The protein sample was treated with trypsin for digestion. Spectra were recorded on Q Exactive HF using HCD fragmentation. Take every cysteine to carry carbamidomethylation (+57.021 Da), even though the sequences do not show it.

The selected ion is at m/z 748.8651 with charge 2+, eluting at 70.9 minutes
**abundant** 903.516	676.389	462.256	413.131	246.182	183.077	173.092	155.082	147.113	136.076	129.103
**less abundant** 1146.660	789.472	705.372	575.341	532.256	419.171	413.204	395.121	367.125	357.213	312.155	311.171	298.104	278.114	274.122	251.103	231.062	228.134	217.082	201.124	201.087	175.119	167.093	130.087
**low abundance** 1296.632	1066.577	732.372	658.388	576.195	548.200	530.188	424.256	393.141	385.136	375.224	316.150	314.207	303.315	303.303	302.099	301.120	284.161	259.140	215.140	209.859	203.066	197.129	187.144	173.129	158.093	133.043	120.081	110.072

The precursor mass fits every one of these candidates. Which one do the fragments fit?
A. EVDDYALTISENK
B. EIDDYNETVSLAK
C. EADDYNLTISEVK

C (EADDYNLTISEVK).

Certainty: confident, 99%
Explained peaks: y1-H2O 129.103; y1-NH3 130.087; Imm-Y 136.076; y1 147.113; a2 173.092; int IS-CO 173.129; b2-H2O 183.077; int LT-CO 187.144; int LT-H2O 197.129; b2 201.087; int IS 201.124; int DD-CO 203.066; int LT 215.140; int SE 217.082; int NL 228.134; int DD 231.062; y2 246.182; int YN 278.114; b3-H2O 298.104; int ADD 302.099; int SEV 316.150; y3-H2O 357.213; y3 375.224; int DYN 393.141; b4-H2O 413.131; y4 462.256; y5 575.341; b5-H2O 576.195; y6 676.389; y7 789.472; y8 903.516; y9 1066.577; y11 1296.632